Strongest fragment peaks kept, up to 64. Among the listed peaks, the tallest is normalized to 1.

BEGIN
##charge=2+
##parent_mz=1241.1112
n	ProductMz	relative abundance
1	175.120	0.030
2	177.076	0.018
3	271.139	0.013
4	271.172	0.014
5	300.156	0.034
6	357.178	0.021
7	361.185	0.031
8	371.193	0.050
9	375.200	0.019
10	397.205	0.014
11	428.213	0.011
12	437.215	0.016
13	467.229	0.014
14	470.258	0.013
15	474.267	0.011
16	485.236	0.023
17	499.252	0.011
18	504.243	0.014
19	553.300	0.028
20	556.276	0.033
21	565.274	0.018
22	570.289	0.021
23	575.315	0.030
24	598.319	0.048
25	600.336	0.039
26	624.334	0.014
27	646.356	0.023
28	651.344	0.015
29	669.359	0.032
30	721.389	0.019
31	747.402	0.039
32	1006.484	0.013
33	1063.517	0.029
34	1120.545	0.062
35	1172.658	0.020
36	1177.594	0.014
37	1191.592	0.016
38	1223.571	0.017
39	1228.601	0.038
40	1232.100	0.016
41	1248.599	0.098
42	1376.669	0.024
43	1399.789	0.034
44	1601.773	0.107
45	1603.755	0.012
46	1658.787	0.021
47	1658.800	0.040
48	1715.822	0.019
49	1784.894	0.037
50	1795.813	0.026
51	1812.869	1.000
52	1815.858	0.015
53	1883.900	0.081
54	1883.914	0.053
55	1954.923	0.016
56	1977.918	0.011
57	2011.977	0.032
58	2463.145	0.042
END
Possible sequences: {"ALDAVGAAPGGPGAQGAGGC(+57.02)VTATLGER": "high, 99%"}
Mods: carbamidomethylation on C20
Precursor error: +0.0 ppm
Intensity explained: 74%
Bond coverage: 21 of 27
From protein: Leucine-binding protein domain-containing protein (SRIMR7_15760, A0ABY3Z196)
Organism: Streptomyces rimosus
Stretches of unproven order: A1-D3, P12-A14, C20-V21, G26-E27
Annotated peaks: 175.120 = y1 | 300.156 = b3 | 361.185 = y3 | 371.193 = b4 | 437.215 = PGGPGA internal | 470.258 = b5 | 474.267 = y4 | 575.315 = y5 | 598.319 = b7 | 646.356 = y6 | 651.344 = b8-H2O | 669.359 = b8 | 747.402 = y7 | 1006.484 = y9 | 1063.517 = y10 | 1120.545 = y11 | 1191.592 = y12 | 1232.100 = precursor-H2O^2 | 1248.599 = y13 | 1376.669 = y14 | 1601.773 = y17 | 1658.787 = y18 | 1715.822 = y19 | 1795.813 = y20-NH3 | 1812.869 = y20 | 1883.900 = y21 | 1954.923 = y22 | 2011.977 = y23

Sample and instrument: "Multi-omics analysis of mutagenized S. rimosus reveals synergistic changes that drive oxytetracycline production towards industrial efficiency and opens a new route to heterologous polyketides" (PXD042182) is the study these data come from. Sample from Streptomyces rimosus subsp. rimosus. Sample conditions: material: cells. Peptides were produced with trypsin as the protease. Measurements were performed with Q Exactive HF as the instrument. The software merged each recognised isotope cluster into one peak at charge 1.